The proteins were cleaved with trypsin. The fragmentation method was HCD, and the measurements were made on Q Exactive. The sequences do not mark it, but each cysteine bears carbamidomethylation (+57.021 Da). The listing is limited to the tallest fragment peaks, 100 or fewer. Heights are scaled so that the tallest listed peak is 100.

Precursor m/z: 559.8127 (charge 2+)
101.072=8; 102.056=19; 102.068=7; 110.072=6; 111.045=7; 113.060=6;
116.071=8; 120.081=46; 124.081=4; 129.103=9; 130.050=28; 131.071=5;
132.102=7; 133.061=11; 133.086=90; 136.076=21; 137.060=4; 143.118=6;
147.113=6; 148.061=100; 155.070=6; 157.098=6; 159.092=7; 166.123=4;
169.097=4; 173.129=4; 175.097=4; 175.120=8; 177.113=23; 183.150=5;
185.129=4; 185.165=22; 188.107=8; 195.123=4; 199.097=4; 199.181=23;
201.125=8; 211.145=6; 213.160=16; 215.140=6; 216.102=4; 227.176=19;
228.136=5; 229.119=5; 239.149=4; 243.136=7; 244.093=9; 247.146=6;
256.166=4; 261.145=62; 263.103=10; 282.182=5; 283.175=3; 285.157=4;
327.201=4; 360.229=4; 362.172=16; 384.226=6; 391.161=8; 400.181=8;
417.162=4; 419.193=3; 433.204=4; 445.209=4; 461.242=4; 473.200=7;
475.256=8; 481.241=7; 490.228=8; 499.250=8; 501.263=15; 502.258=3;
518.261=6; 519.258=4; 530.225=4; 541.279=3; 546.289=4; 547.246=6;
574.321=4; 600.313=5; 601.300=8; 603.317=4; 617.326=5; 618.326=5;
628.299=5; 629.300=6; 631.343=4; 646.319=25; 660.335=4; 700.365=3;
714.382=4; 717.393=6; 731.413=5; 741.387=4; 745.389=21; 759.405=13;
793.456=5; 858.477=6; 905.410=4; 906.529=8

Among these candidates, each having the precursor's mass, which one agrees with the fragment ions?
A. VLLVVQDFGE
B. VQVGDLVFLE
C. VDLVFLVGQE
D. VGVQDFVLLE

D, sequence VGVQDFVLLE. Count the b and y ions that match: 2 for A, 7 for B, 2 for C and 9 for D.

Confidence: 99%
Assignments: 101.072 is immonium Q; 102.056 is immonium E; 120.081 is immonium F; 129.103 is a2; 130.050 is y1-H2O; 148.061 is y1; 157.098 is b2; 243.136 is y2-H2O; 256.166 is b3; 261.145 is y2; 285.157 is int. GVQ; 360.229 is int. FVL; 362.172 is int. DFV; 384.226 is b4; 391.161 is int. QDF; 400.181 is int. GVQD; 475.256 is int. DFVL; 481.241 is b5-H2O; 490.228 is int. VQDF; 499.250 is b5; 618.326 is a6; 629.300 is b6-NH3; 646.319 is b6; 717.393 is a7; 745.389 is b7; 858.477 is b8